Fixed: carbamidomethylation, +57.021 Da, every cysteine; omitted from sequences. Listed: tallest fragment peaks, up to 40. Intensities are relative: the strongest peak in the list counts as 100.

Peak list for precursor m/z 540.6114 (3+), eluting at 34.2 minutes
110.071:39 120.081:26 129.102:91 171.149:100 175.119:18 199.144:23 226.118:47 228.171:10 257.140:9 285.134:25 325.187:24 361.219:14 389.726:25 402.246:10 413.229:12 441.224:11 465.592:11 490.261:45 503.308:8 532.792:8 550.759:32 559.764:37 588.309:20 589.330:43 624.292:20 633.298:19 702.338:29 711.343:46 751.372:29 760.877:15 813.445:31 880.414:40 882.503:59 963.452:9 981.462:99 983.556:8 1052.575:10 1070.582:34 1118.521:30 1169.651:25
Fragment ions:
ion	m/z
y1	175.119
y3	402.246
y5	588.309
y6	751.372
y7	880.414
y8	981.462
y9	1118.521
y9++	559.764
y10++	633.298
y12++	711.343
y13++	760.877
b2	199.144
y4-H2O++	257.140
y8-H2O	963.452
y9-H2O++	550.759
y10-H2O++	624.292
y12-H2O++	702.338
a2	171.149
a3	228.171
internal FH	285.134
internal GVFH	441.224
imm H	110.071
imm F	120.081
Candidates, best first:
#1 VVGVFHTEYGELNR (firm, 99%)
Precursor error: +1.2 ppm
Protein: Protein NipSnap homolog 3B (NIPSNAP3B, Q9BS92)
Residues: 180-193
Taxon: Homo sapiens
Stretches of unproven order: G3-V4, G10-E11, L12-N13

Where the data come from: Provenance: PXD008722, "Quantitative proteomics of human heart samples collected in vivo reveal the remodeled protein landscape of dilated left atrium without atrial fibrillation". organism=Homo sapiens. Sample conditions: material: right atrium biopsy; clinical group: mitral valve regurgitation; fraction: 8. Digested with trypsin. MS instrument: Q Exactive | fragmentation: HCD.